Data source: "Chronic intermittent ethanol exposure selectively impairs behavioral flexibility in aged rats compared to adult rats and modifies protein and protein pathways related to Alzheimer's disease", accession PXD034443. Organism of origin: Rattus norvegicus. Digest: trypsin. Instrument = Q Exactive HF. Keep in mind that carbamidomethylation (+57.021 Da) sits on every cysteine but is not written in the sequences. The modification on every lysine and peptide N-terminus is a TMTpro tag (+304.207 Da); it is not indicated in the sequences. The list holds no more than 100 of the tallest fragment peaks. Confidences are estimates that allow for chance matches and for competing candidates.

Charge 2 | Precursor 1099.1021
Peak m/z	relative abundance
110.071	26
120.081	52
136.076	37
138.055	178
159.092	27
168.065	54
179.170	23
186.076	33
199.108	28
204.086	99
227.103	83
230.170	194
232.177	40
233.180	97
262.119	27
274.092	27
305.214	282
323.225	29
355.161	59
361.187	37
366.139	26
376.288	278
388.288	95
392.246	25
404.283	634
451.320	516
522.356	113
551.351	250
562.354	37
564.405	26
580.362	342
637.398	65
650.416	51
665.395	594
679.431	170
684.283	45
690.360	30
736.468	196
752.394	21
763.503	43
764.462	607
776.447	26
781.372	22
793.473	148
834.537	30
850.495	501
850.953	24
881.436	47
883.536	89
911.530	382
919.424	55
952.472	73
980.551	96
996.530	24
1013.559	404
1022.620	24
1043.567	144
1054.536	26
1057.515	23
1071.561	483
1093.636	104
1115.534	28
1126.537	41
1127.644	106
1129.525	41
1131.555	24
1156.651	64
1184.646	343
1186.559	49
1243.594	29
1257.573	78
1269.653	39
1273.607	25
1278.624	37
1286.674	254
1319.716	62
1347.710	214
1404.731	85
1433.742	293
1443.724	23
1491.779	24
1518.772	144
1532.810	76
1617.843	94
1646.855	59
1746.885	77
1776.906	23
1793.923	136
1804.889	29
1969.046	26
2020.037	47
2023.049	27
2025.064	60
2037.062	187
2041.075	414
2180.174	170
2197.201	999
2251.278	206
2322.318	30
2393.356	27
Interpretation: VFNVFCLYGNVEK, probability 99%
Modifications: only the fixed ones
Precursor mass error: -0.1 ppm
Cleavages seen: 12 of 12
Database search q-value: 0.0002
Protein match: Heterogeneous nuclear ribonucleoprotein L (Hnrnpl, F1LQ48)
Residues: 433-445
Organism: Rattus norvegicus
Observed mass: 2196.190 Da
Stretches of unproven order: none
Fragment ions: 2197.20 (parent), 404.28 (b1), 764.46 (b4), 665.40 (b3), 451.32 (y1), 850.50 (y5), 1071.56 (b6), 1013.56 (y6), 911.53 (b5), 1184.65 (b7), 580.36 (y2), 1433.74 (y9), 305.21 (intact tag), 376.29 (a1), 1286.67 (y8), 551.35 (b2), 1347.71 (b8), 736.47 (a4), 679.43 (y3), 793.47 (y4), 1518.77 (b10), 1043.57 (a6), 1793.92 (y12), 1617.84 (b11), 883.54 (a5), 1404.73 (b9), 1746.89 (b12), 1532.81 (y10), 637.40 (a3), 1156.65 (a7), 1319.72 (a8), 1646.86 (y11), 120.08 (Imm-F), 1269.65 (y8-NH3), 361.19 (internal FNV), 136.08 (Imm-Y), 562.35 (y2-H2O), 262.12 (internal FN), 1054.54 (b6-NH3), 776.45 (y4-NH3), 996.53 (y6-NH3), 1776.91 (y12-NH3)